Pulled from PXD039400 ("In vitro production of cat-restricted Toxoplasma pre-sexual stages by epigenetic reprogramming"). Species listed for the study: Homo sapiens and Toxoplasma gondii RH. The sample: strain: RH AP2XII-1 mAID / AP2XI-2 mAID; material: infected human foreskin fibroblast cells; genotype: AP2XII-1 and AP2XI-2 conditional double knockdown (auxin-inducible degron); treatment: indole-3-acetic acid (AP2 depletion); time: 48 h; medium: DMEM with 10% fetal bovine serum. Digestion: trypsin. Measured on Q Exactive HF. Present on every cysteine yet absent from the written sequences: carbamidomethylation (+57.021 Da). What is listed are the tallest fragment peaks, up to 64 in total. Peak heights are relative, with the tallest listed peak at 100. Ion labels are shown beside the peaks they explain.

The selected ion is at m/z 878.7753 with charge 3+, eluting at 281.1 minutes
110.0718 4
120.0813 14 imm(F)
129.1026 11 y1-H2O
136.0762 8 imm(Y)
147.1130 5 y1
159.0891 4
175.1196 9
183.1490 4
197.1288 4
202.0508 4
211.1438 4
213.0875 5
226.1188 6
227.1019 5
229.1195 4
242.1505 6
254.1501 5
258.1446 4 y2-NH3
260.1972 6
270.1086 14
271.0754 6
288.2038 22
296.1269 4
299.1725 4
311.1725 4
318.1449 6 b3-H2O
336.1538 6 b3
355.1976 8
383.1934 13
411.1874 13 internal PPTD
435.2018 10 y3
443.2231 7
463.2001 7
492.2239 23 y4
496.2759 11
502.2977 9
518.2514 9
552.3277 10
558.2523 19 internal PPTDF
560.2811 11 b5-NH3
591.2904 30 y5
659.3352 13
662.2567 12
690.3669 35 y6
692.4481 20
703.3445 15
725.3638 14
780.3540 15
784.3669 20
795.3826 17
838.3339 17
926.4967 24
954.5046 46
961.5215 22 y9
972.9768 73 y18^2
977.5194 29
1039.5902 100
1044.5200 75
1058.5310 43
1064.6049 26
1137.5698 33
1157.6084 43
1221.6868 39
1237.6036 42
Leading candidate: AYTLQIPPTDFPEEAASIVVGCQK
Reliability: 90%
Modified residues: only the fixed ones; Chemical formula: C118H184N28O38S; Calculated monoisotopic mass: 2633.3047 Da; Error: -0.2 ppm; Bonds covered: 8 of 23; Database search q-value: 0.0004; Organism: Toxoplasma gondii; Observed mass: 2633.304 Da; Residues the ladder does not order: A1-T3, L4-I6, P7-A15, A16-I18, C22-Q23